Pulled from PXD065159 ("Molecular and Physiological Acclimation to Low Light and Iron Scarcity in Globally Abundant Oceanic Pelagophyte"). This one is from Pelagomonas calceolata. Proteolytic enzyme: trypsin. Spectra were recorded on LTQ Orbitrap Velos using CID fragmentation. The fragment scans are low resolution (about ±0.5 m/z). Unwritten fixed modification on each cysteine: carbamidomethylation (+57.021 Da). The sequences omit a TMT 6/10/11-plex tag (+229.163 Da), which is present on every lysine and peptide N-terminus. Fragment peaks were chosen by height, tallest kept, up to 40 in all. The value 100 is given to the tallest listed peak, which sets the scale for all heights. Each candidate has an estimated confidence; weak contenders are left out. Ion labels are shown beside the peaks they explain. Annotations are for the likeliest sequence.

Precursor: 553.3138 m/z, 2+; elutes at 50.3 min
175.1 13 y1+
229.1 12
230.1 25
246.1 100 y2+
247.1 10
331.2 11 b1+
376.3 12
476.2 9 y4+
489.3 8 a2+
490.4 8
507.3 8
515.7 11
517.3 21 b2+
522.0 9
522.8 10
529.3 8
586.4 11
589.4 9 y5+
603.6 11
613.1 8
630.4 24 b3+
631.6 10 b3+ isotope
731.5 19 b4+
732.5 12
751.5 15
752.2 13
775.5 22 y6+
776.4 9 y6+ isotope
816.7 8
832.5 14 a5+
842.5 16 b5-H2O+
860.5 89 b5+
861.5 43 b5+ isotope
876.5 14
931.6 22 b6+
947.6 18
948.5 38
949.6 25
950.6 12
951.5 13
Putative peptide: TWLTEAR
How sure: 99%
Modified residues: only the fixed ones
Elemental formula: C47[13C]4H81N12[15N]O14
Monoisotopic mass: 1104.6130 Da
Bonds covered: 6 of 6
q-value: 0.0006
Order not fixed by the main ion series: none